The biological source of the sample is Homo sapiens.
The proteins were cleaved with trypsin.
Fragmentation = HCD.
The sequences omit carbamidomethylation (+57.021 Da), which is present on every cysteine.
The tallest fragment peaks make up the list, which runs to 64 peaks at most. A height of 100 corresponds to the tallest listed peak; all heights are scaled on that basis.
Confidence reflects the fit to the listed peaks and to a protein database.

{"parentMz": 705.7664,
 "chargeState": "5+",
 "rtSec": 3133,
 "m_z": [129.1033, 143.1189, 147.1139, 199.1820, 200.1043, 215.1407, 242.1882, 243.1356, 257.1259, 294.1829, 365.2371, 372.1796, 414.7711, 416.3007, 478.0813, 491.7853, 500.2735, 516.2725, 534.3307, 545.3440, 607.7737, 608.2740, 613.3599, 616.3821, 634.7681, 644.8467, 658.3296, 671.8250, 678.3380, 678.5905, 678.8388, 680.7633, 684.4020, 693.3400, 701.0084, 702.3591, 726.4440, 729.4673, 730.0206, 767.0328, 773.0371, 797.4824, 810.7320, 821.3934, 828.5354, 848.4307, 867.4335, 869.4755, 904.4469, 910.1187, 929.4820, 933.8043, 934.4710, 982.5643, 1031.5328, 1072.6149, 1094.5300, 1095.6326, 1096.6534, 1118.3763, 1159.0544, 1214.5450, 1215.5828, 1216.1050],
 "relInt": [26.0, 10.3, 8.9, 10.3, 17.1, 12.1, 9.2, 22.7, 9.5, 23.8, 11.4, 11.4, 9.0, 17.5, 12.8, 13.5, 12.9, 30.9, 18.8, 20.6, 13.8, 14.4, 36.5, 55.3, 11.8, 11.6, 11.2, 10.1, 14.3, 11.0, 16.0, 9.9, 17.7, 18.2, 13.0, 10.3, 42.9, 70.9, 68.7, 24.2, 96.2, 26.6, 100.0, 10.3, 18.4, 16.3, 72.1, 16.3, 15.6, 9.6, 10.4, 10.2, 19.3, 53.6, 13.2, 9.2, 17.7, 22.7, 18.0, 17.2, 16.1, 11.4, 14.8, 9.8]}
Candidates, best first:
1. IKEELIAQGLLESEDRPAEDSEDEVLAELRK (confident)
Calculated monoisotopic mass: 3523.7894 Da | Precursor error: +1.8 ppm | Explained intensity: 69% | Neutral mass: 3523.796 Da
Interpreted peaks:
mz,ion
129.1033,y1-H2O+
147.1139,y1+
200.1043,int(AQ)
215.1407,int(EL-CO)
242.1882,b2+
243.1356,int(EL)
257.1259,int(AQG)
365.2371,y6++
372.1796,int(EEL)
414.7711,y7++
416.3007,y3+
491.7853,b9++
500.2735,b4+
545.3440,y4+
613.3599,b5+
616.3821,y5+
644.8467,y11++
701.0084,y18+++
702.3591,y12++
726.4440,b6+
729.4673,y6+
730.0206,y19+++
773.0371,y20+++
797.4824,b7+
810.7320,y21+++
828.5354,y7+
848.4307,y22+++
867.4335,y23+++
910.1187,y24+++
933.8043,y25+++
982.5643,b9+
1072.6149,y9+
1094.5300,y19++
1159.0544,y20++
1215.5828,y21++